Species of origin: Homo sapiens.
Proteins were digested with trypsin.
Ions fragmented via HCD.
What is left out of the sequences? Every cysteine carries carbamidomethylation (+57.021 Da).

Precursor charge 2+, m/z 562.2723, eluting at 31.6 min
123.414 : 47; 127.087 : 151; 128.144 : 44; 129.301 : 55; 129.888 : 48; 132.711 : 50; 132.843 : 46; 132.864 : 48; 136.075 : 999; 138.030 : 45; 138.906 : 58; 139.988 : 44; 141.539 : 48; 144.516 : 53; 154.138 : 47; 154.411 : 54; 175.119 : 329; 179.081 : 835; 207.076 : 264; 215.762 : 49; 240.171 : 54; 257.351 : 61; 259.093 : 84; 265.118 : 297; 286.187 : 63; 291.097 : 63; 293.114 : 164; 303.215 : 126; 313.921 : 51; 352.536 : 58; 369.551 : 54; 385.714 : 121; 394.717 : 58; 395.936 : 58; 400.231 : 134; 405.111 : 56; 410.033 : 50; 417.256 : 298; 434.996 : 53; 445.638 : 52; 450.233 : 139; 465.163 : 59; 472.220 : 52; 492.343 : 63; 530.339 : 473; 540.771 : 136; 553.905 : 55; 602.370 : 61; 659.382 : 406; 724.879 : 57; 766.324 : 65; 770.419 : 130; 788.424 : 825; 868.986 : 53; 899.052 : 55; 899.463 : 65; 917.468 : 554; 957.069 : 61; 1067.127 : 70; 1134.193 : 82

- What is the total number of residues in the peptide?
  The peptide has 8 residues.

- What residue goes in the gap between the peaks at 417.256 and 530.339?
  The peaks are 113.083 apart, matching leucine or isoleucine (L/I) with residue mass 113.084.

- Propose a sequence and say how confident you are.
  (carb)-YEEEINKR
ID confidence: secure, 99%
Close rivals: none

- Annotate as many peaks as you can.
  136.08 is immonium Y | 179.08 is a1 | 788.42 is y6 | 917.47 is y7 | 530.34 is y4 | 659.38 is y5 | 175.12 is y1 | 417.26 is y3 | 207.08 is b1 | 450.23 is y7-H2O 2+ | 400.23 is y3-NH3 | 770.42 is y6-H2O | 303.22 is y2 | 385.71 is y6-H2O 2+ | 259.09 is internal-EE | 899.46 is y7-H2O | 286.19 is y2-NH3 | 465.16 is b3 | 394.72 is y6 2+

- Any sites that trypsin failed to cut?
  1 missed: after K7.

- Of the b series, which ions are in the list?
  b1 and b3.

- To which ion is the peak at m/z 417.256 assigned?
  That peak, m/z 417.256, is y3: the last 3 residues (NKR), charge 1+.

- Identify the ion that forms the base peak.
  The peak at m/z 136.075 is the ion immonium Y, which here means the immonium ion of tyrosine.